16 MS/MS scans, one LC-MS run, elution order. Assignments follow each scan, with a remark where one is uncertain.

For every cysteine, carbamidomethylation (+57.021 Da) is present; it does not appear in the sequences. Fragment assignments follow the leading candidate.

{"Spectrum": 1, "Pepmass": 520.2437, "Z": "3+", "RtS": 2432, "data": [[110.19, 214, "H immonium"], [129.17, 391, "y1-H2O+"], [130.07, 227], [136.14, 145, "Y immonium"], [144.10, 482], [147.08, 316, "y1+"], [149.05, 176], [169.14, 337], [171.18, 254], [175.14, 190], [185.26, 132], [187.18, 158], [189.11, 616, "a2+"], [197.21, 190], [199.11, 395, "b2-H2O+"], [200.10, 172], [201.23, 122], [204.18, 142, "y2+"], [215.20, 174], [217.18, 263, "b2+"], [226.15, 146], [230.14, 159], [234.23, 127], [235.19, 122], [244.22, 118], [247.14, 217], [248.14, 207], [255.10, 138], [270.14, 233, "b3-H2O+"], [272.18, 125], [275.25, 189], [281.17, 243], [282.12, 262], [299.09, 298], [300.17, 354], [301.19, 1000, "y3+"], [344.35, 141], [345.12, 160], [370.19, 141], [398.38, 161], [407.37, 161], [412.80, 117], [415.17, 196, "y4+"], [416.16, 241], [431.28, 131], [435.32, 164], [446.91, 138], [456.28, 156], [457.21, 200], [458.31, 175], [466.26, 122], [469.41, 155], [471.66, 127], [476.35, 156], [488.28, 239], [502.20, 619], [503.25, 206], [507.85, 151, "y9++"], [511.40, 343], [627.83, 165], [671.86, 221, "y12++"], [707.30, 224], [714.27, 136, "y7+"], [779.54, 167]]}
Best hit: DTAQ(deam)QHYEAVNPGK
Confidence: tentative
Other candidates: DTAQQ(deam)HYEAVNPGK, doubtful
These differ only in where the modification sits.
Observed mass: 1557.709 Da

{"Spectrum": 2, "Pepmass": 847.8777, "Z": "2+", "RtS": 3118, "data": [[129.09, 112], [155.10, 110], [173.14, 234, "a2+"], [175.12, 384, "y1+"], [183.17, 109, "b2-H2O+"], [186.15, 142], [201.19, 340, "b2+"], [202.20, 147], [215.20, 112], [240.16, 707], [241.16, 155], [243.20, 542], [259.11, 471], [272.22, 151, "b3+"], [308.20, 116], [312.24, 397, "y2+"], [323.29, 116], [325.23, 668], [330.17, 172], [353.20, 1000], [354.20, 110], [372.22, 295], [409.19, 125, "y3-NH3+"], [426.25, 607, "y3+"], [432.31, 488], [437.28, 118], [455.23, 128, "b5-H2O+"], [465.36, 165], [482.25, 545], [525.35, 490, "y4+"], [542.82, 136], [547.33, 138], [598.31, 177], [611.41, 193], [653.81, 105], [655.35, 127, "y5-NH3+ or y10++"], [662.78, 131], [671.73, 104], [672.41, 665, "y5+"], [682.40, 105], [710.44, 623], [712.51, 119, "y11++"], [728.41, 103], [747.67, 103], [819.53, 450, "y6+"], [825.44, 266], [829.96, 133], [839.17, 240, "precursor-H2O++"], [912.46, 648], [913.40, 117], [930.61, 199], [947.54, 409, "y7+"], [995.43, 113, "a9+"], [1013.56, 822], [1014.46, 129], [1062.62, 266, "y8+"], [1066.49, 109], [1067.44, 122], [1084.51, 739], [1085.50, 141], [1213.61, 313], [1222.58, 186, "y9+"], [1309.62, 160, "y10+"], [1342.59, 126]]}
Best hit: EAANSCDQFFVNHR
Confidence: fairly confident
Other candidates: none close
Explained intensity: 32% | Observed mass: 1693.741 Da

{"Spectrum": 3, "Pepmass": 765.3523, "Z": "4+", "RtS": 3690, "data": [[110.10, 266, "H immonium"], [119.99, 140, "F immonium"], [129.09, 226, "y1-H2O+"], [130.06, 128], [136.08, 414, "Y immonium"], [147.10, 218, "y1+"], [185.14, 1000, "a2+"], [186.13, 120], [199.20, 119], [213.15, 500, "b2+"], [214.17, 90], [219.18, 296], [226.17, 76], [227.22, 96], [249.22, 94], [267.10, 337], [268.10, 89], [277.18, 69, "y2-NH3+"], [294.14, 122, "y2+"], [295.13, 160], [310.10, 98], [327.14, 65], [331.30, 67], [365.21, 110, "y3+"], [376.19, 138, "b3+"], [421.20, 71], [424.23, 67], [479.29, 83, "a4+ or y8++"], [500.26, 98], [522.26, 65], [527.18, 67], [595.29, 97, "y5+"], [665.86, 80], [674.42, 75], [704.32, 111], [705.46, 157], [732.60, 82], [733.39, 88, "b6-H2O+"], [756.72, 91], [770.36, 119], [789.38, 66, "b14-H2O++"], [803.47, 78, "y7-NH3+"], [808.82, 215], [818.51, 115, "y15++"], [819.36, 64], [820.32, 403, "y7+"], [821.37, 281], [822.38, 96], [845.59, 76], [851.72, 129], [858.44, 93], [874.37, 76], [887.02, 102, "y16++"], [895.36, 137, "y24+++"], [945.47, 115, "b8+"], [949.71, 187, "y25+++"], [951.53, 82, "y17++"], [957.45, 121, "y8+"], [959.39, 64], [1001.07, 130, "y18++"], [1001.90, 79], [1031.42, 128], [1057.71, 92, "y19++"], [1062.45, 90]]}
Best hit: VIYMEN(deam)GHIVEHGDAGCFAHPQTEAFK
Confidence: fairly confident
Other candidates: none close
Explained intensity: 54% | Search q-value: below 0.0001 | Observed mass: 3057.380 Da

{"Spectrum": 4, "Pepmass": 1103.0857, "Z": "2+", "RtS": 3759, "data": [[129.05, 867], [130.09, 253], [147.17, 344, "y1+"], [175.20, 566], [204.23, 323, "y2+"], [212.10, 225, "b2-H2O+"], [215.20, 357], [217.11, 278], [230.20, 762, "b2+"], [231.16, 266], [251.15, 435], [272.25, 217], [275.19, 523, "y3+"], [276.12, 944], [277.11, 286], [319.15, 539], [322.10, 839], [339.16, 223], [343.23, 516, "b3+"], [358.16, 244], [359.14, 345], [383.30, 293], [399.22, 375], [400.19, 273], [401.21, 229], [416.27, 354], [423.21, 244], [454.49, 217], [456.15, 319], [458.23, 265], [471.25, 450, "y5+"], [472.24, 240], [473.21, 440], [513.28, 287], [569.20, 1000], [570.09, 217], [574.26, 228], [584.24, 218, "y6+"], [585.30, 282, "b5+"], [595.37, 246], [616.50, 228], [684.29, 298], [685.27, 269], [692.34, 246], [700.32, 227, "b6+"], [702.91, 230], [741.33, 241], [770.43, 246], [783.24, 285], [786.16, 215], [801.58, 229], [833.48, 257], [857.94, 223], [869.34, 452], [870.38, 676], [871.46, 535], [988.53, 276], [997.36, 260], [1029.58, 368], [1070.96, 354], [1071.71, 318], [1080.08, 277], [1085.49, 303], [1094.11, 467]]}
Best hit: TKIELDQDYIDERLPVAGK isolated at M+2
Confidence: leaning
Other candidates: TKIELDQ(deam)DYIDERLPVAGK isolated at M+1, doubtful
Either deamidation, or the instrument picked a heavier isotope.
Observed mass: 2204.157 Da (M+2 peak)

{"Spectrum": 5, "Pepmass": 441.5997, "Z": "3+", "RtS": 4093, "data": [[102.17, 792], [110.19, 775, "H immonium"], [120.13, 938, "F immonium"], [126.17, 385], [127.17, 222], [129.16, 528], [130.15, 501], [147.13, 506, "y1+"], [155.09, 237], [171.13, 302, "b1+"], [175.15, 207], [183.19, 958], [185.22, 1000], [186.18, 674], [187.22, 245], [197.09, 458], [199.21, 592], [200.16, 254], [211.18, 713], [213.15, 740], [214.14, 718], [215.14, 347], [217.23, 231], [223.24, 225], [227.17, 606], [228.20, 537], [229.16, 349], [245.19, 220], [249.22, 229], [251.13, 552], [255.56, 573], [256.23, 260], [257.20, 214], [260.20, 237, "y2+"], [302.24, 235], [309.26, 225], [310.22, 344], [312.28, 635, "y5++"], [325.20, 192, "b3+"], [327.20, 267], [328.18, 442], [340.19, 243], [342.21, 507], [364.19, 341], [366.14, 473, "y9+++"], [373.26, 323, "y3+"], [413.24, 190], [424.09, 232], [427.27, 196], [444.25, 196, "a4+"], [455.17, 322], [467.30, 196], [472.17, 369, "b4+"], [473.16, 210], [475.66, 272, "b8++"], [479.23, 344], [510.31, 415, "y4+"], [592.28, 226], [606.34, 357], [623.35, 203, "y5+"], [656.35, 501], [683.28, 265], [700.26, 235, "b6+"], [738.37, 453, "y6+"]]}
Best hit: (ac)-KGPFIDLHLLK
Confidence: fairly confident
Other candidates: none close
Explained intensity: 25% | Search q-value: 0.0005 | Observed mass: 1321.777 Da

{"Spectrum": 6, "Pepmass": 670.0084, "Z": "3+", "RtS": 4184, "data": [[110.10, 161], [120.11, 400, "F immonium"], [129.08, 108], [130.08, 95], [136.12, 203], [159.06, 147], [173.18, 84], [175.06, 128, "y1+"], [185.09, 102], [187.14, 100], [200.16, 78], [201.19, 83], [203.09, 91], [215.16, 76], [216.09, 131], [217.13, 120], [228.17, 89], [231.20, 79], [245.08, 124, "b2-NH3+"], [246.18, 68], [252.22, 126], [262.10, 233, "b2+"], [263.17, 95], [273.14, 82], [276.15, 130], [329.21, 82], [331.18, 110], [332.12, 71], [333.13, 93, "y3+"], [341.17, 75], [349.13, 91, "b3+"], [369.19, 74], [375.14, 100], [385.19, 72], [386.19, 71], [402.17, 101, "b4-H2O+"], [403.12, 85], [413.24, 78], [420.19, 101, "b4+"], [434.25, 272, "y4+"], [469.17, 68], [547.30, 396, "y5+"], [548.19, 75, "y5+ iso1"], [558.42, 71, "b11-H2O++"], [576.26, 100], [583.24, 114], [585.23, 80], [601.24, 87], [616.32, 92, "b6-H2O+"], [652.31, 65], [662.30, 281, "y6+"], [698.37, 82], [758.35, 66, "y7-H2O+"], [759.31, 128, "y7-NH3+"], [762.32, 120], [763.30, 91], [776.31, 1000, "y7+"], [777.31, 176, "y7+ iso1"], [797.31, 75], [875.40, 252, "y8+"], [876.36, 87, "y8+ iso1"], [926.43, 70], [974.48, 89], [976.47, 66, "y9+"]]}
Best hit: FNSAITNLGNTVNN(deam)LTSAR
Confidence: fairly confident
Other candidates: none close
Explained intensity: 51% | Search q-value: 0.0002 | Observed mass: 2007.003 Da

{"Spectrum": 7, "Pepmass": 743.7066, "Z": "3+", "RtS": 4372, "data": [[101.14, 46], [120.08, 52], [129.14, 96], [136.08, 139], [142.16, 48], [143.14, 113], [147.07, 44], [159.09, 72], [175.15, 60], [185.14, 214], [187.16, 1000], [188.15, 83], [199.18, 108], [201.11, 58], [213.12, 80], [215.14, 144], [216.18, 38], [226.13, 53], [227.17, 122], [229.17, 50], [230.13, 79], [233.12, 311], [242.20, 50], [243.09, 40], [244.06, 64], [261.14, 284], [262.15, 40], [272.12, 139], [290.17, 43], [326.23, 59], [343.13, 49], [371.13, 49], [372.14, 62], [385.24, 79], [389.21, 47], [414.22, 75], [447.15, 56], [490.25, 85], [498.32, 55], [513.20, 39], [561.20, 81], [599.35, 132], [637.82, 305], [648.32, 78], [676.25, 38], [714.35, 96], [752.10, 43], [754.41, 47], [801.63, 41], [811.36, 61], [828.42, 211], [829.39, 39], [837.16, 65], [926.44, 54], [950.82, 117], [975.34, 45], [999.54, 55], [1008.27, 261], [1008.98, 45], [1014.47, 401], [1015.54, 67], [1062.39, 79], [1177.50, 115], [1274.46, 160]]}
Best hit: no reliable match
Observed mass: 2228.098 Da

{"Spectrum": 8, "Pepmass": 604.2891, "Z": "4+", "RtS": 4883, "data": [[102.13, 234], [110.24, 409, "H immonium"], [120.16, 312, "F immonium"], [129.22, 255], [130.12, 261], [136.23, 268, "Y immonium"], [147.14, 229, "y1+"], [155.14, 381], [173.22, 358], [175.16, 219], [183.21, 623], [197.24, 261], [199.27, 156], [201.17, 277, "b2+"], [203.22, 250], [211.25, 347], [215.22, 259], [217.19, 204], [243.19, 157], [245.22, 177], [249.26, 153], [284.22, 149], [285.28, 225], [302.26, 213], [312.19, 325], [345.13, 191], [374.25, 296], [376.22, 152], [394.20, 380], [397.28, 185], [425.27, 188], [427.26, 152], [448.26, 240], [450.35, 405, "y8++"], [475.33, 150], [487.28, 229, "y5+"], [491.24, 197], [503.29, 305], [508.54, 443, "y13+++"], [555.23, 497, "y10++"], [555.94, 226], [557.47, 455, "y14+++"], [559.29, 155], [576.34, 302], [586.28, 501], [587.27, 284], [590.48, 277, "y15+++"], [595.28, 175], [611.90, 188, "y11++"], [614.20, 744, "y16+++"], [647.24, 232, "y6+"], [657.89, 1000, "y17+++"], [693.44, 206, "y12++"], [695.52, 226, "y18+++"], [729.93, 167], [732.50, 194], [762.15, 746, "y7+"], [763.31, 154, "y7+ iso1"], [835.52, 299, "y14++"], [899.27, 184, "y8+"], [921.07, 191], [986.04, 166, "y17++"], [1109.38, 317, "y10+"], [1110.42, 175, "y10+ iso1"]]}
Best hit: EAEIMAVFHYIPLHDCPAGDK isolated at M+1
Confidence: confident
Other candidates: none close
Explained intensity: 46% | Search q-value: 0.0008 | Observed mass: 2413.127 Da (M+1 peak)

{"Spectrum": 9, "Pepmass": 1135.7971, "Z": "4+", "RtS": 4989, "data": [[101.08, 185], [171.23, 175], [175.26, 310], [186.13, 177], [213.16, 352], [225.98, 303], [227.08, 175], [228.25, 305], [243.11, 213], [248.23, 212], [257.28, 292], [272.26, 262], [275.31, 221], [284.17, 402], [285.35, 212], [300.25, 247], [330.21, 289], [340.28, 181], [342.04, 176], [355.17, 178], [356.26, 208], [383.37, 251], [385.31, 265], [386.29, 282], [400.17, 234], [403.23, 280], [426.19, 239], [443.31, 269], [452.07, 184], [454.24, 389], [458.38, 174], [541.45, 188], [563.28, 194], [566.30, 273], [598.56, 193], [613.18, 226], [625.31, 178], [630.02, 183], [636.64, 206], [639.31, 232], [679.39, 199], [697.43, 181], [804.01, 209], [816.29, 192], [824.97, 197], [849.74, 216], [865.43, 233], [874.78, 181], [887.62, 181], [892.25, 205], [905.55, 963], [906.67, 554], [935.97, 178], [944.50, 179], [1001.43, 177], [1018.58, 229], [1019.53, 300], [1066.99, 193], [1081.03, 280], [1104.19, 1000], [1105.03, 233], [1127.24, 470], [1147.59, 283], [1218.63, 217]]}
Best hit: no reliable match
Observed mass: 4539.159 Da

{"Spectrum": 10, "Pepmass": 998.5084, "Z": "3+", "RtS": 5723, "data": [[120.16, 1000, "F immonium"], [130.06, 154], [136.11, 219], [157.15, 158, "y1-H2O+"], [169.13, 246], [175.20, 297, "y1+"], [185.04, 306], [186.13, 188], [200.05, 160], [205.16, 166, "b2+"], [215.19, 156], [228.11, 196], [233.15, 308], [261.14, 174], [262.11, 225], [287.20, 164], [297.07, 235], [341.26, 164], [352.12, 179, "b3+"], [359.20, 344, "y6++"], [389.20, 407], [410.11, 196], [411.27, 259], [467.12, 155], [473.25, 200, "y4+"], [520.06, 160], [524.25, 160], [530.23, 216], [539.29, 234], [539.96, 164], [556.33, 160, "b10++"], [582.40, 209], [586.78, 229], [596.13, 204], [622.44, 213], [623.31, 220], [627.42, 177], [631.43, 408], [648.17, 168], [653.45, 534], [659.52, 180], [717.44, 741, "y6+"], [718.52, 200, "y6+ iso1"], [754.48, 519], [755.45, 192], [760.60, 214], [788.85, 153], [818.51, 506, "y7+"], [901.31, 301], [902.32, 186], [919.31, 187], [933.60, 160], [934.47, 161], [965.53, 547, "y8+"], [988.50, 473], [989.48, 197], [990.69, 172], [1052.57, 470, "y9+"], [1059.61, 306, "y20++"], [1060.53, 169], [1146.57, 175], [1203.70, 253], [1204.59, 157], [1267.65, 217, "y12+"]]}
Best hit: FGFPAQNIVHTESLALGSASFTPM(ox)QVAR isolated at M+1
Confidence: fairly confident
Other candidates: none close
Explained intensity: 33% | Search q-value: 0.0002 | Observed mass: 2992.503 Da (M+1 peak)

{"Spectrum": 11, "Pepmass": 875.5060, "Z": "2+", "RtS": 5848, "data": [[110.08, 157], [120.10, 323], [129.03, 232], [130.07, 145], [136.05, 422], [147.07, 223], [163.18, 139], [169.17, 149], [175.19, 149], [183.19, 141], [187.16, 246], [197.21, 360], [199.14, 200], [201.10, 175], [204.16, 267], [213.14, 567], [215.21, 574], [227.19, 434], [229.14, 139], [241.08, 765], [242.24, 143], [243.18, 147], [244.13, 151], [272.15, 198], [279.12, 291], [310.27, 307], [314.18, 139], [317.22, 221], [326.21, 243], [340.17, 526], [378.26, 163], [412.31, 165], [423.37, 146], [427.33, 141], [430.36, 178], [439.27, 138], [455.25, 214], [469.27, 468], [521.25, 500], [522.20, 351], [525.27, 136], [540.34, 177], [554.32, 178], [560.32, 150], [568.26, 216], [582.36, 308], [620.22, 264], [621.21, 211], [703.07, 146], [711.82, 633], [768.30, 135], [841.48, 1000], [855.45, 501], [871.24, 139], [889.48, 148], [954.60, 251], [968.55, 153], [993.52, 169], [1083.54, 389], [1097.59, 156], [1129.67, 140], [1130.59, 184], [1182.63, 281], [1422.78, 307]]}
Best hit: unknown
Observed mass: 1748.997 Da

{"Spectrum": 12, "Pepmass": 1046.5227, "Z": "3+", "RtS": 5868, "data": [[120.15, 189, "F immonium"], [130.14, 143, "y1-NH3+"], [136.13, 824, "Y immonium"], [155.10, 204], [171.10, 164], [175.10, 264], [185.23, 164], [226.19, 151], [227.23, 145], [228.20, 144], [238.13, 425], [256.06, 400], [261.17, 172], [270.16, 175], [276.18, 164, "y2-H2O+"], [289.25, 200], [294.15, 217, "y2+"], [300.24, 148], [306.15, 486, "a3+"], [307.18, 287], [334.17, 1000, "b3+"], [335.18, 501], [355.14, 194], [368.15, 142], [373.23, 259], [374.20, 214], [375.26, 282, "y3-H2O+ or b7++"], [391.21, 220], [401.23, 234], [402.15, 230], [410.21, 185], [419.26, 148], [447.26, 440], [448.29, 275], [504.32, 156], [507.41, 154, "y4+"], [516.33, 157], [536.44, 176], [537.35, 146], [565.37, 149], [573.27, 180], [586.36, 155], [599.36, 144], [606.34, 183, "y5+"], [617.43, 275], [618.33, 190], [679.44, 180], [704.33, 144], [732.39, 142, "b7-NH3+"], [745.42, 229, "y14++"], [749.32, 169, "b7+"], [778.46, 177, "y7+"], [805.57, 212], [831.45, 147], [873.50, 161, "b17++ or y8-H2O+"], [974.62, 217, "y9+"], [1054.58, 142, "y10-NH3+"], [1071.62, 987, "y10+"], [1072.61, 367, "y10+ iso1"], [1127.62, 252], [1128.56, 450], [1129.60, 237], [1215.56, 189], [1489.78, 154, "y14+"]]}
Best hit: YGLETANPVGPDGTYLPGTYPT(-h2o)LDGVNVFK
Confidence: doubtful
Other candidates: YGLETANPVGPDGTYLPGTYPTLD(-h2o)GVNVFK, doubtful
These differ only in where the modification sits.
Observed mass: 3136.546 Da

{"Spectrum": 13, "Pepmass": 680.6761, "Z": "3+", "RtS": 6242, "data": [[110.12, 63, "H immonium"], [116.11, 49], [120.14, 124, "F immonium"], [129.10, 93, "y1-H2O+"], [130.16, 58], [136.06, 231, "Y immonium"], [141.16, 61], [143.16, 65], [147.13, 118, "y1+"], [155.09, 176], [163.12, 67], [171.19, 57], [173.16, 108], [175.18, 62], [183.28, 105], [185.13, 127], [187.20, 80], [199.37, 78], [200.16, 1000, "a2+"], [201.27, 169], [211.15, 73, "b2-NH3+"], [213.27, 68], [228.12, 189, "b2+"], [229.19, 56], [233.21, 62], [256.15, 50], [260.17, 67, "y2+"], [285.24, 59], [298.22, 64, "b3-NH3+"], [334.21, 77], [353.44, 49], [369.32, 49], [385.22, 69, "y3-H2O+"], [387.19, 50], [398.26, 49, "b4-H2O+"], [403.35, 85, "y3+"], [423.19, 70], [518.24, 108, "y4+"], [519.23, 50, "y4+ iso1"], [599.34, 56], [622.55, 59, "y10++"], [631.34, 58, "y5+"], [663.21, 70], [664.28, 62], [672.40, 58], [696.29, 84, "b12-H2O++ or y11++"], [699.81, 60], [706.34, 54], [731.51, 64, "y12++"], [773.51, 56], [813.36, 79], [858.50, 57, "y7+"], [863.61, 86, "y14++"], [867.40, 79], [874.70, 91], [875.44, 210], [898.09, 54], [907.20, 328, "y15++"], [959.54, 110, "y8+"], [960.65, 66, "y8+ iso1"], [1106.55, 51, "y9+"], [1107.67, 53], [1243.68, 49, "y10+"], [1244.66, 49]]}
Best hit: NISTYAM(ox)HFTNLLDE(me)LK
Confidence: fairly confident
Other candidates: none close
Explained intensity: 54% | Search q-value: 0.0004 | Observed mass: 2039.006 Da

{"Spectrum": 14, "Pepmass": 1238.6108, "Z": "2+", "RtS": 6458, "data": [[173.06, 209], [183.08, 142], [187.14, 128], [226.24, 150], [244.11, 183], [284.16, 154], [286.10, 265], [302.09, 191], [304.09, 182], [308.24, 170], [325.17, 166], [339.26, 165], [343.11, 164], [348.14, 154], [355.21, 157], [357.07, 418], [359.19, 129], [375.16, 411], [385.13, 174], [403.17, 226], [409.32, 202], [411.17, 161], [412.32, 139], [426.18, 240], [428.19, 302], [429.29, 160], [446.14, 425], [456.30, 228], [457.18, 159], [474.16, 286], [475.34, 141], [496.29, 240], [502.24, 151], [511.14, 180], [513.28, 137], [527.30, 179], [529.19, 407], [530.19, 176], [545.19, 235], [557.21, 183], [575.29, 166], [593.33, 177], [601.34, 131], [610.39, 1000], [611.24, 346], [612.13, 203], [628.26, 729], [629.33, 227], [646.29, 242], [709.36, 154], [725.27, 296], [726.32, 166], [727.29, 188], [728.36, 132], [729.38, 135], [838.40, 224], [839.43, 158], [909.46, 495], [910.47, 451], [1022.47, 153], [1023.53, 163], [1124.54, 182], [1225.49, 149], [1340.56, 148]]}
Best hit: none found
Observed mass: 2475.207 Da

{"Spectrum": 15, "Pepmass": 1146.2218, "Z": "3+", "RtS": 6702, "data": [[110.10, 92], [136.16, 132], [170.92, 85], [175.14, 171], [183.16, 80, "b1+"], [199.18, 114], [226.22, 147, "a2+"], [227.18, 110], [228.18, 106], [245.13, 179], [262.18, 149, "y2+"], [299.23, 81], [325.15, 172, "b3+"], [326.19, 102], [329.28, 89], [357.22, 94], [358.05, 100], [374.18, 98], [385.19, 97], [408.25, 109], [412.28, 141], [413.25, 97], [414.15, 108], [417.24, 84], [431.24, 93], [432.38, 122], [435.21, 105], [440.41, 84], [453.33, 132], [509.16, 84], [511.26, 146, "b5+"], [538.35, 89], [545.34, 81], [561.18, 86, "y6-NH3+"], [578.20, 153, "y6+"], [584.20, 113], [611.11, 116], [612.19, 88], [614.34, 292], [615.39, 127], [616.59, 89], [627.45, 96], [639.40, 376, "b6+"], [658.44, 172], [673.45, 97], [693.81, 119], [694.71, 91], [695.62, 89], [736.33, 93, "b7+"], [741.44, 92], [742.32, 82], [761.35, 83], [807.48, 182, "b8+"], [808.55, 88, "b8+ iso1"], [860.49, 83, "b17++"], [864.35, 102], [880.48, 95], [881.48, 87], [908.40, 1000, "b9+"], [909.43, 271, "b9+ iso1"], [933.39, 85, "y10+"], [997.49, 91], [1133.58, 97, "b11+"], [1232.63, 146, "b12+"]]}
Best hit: (+26)-RAAGEQPATPQVTAEDASASLAELLNAGLGGSDNE
Confidence: tentative
Other candidates: none close
Observed mass: 3435.644 Da

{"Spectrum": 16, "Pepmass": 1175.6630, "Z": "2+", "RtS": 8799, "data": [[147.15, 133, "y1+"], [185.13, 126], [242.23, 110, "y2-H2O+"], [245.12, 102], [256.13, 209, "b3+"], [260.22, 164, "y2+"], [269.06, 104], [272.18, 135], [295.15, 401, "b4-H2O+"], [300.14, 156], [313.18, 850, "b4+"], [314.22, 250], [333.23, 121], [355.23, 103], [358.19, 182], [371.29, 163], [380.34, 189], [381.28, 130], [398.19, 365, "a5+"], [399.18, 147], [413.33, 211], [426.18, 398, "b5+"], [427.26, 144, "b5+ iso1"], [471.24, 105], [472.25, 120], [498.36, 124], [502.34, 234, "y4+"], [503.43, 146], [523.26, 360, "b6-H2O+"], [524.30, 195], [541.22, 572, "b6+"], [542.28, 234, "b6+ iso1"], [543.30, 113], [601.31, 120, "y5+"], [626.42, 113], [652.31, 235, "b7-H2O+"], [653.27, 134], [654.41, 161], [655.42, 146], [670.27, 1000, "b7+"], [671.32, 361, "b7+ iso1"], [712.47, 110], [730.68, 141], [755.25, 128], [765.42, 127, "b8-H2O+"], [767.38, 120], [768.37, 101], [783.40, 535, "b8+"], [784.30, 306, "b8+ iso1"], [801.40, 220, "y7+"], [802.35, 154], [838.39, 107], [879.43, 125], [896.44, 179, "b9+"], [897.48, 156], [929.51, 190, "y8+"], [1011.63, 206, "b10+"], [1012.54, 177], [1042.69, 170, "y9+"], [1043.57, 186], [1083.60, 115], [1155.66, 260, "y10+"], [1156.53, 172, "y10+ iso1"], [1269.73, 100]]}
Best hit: (+26)-AGTGIDELLDAILLQAEVLELK
Confidence: fairly confident
Other candidates: none close
Explained intensity: 61% | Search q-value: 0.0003 | Observed mass: 2349.311 Da

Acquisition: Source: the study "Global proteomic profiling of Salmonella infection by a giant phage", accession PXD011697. Taxonomy: Salmonella phage SPN3US. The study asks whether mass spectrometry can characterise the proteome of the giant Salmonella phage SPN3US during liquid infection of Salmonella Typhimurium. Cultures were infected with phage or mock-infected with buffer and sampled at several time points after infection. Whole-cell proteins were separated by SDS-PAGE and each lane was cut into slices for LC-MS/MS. Recorded for this sample: material: cells; medium: M9CA medium with glucose. Peptides were produced with trypsin as the protease. Source instrument: Orbitrap Fusion Lumos. Expect fragment mass errors of up to 0.5 m/z.